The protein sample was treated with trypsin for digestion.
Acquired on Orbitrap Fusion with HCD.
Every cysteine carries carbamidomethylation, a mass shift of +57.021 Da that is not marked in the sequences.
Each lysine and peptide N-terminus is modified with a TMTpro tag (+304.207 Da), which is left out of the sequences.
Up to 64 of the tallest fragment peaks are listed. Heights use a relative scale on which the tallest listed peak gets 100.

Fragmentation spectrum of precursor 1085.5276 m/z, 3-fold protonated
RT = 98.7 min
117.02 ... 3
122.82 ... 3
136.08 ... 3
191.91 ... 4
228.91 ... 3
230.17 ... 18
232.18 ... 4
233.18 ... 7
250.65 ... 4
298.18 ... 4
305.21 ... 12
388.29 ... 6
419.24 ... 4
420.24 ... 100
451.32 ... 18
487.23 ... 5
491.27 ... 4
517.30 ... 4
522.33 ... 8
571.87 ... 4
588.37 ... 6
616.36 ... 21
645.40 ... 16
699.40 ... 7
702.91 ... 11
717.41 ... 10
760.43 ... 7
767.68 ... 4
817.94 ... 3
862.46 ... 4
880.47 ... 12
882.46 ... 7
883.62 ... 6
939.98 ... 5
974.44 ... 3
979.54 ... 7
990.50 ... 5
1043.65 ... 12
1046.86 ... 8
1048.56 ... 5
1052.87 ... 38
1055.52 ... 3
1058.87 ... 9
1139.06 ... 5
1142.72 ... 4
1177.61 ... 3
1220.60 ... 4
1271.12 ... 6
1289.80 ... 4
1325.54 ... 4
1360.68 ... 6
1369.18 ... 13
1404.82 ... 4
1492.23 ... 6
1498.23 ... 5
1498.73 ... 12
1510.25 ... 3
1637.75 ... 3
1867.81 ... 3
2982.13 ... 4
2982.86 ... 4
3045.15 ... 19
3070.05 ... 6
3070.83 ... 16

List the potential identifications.
DPVTYVS[Phospho]ETDEDDDFVCKK
Assignment confidence: confident, 98%

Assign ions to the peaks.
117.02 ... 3 [?]
122.82 ... 3 [?]
136.08 ... 3 [immonium Y]
191.91 ... 4 [?]
228.91 ... 3 [?]
230.17 ... 18 [?]
232.18 ... 4 [?]
233.18 ... 7 [?]
250.65 ... 4 [?]
298.18 ... 4 [int PVT]
305.21 ... 12 [cleaved tag]
388.29 ... 6 [?]
419.24 ... 4 [?]
420.24 ... 100 [b1]
451.32 ... 18 [y1]
487.23 ... 5 [?]
491.27 ... 4 [?]
517.30 ... 4 [b2]
522.33 ... 8 [y3++]
571.87 ... 4 [y4++]
588.37 ... 6 [a3]
616.36 ... 21 [b3]
645.40 ... 16 [y5++]
699.40 ... 7 [b4-H2O]
702.91 ... 11 [y6++]
717.41 ... 10 [b4]
760.43 ... 7 [y7++]
767.68 ... 4 [?]
817.94 ... 3 [y8++]
862.46 ... 4 [b5-H2O]
880.47 ... 12 [b5]
882.46 ... 7 [y9++]
883.62 ... 6 [y2]
939.98 ... 5 [y10++]
974.44 ... 3 [?]
979.54 ... 7 [b6]
990.50 ... 5 [y11++]
1043.65 ... 12 [y3]
1046.86 ... 8 [?]
1048.56 ... 5 [b7-H3PO4]
1052.87 ... 38 [prec-H3PO4+++]
1055.52 ... 3 [?]
1058.87 ... 9 [?]
1139.06 ... 5 [y14-H3PO4++]
1142.72 ... 4 [y4]
1177.61 ... 3 [b8-H3PO4]
1220.60 ... 4 [y15-H3PO4++]
1271.12 ... 6 [y16-H3PO4++]
1289.80 ... 4 [y5]
1325.54 ... 4 [?]
1360.68 ... 6 [?]
1369.18 ... 13 [y18-H3PO4++]
1404.82 ... 4 [y6]
1492.23 ... 6 [?]
1498.23 ... 5 [?]
1498.73 ... 12 [?]
1510.25 ... 3 [?]
1637.75 ... 3 [b12-H3PO4]
1867.81 ... 3 [b14-H3PO4]
2982.13 ... 4 [?]
2982.86 ... 4 [?]
3045.15 ... 19 [?]
3070.05 ... 6 [?]
3070.83 ... 16 [?]

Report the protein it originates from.
Replication factor C subunit 1 (Rfc1, P35601), residues 101 to 119.